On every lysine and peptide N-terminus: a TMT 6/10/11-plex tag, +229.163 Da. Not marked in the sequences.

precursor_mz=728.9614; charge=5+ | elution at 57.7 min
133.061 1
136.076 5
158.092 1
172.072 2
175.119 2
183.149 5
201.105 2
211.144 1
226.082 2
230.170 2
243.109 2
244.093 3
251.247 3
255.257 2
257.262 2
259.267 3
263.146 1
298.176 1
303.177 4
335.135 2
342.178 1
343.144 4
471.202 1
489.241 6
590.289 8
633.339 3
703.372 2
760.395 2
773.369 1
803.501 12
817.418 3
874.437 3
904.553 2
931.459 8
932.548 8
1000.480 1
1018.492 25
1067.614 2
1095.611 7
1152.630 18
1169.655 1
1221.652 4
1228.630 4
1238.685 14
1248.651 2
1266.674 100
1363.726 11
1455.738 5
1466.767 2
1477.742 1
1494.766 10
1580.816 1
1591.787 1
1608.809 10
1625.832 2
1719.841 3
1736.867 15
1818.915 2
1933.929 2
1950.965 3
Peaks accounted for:
Imm-Y	136.076
y1-NH3	158.092
internal GN	172.072
y1	175.119
internal PI-CO	183.149
internal PI	211.144
whole tag	230.170
internal NQ	243.109
internal DQ	244.093
internal PIS	298.176
y3	303.177
internal YGN	335.135
internal NQV	342.178
internal NPM	343.144
internal PMNQ	471.202
y5	489.241
y6	590.289
y7	703.372
y8	760.395
y17-NH3²⁺	773.369
b3	803.501
y9	817.418
y10	874.437
a4	904.553
y11	931.459
b4	932.548
y12-H2O	1000.480
y12	1018.492
a5	1067.614
b5	1095.611
b6	1152.630
y14	1228.630
a7	1238.685
b7	1266.674
b8	1363.726
a9	1466.767
b9-NH3	1477.742
b9	1494.766
a10	1580.816
b10-NH3	1591.787
b10	1608.809
b11-NH3	1719.841
b11	1736.867
b12-NH3	1818.915
b13-NH3	1933.929
b13	1950.965
Best candidate: KTDEYGNPMNQVDQYGNPISGGGGLTGEAGR 0.99
Modifications: only the fixed ones
Formula: C148[13C]8H244N42[15N]2O54S
Error: +2.1 ppm
Cleavages seen: 21 of 30
Observed mass: 3639.771 Da

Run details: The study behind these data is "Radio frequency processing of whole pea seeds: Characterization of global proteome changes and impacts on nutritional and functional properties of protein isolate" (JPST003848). Source species: Lathyrus oleraceus subsp. oleraceus. Recorded for this sample: material: seed protein isolate. Enzyme used for proteolysis: trypsin. Acquisition instrument: Q Exactive.